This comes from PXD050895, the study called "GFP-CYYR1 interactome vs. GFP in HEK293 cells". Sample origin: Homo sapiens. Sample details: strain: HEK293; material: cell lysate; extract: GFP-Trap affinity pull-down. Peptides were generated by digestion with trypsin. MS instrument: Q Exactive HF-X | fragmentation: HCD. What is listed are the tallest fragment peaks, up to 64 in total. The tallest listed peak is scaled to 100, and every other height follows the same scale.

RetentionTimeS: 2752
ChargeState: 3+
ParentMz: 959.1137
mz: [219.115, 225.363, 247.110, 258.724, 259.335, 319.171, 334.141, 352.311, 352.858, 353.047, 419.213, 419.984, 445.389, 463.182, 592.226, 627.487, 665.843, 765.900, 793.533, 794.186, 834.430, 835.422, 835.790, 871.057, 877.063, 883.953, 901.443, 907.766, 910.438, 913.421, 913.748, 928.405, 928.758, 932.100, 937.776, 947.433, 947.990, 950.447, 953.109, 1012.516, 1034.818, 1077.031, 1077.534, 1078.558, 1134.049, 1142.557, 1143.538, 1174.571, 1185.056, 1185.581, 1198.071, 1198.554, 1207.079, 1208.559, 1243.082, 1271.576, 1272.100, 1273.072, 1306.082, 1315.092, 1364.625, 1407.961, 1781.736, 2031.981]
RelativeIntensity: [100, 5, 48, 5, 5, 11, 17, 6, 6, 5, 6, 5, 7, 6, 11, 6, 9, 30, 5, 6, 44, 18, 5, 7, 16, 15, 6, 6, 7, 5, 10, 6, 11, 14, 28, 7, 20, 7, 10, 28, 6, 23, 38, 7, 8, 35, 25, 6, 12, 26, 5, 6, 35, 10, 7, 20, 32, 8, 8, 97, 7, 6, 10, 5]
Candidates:
- M(ox)VSEEMEEQVHSIRGSSSANPVNSVR (very strong, 99%)
Modifications: oxidation on M1
Chemical formula: C115H191N37O45S2
Theoretical neutral mass: 2874.3236 Da
Intensity explained: 65%
Cleavages seen: 13 of 25
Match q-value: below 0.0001
Protein match: Kinesin-like protein KIF2C (KIF2C, Q99661)
Organism: Homo sapiens
Neutral mass: 2874.319 Da
Residues the ladder does not order: S12-I13, G15-R26
Ions assigned:
m/z 219.115: a2
m/z 247.110: b2
m/z 334.141: b3
m/z 463.182: b4
m/z 592.226: b5
m/z 665.843: y13++
m/z 765.900: y15++
m/z 834.430: y16++
m/z 883.953: y17++
m/z 937.776: prec-CH4SO+++
m/z 947.990: y18++
m/z 953.109: prec-H2O+++
m/z 1012.516: y19++
m/z 1077.031: y20++
m/z 1077.534: y20++ isotope
m/z 1134.049: y21-NH3++
m/z 1142.557: y21++
m/z 1174.571: y12
m/z 1198.071: y22-H2O++
m/z 1198.554: y22-NH3++
m/z 1207.079: y22++
m/z 1271.576: y23++
m/z 1306.082: y24-H2O++
m/z 1315.092: y24++
m/z 1364.625: y25++